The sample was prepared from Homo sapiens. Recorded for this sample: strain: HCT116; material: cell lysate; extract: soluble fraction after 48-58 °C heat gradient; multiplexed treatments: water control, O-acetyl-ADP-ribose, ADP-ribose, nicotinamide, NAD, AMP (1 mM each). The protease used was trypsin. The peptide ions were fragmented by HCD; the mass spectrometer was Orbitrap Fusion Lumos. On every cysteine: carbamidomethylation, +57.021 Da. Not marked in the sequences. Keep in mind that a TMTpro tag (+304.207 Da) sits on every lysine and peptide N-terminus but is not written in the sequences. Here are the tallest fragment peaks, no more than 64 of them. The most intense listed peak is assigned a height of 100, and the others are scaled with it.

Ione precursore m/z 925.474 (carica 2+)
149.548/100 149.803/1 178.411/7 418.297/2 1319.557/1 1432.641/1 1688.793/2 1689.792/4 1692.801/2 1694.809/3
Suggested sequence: LLNEECEQNLQR [0.60]; alternatively another sequence or form [0.40]
Observed mass: 1848.933 Da
Fragment annotation: {"b1": 418.297, "y11": 1432.641, "y10": 1319.557}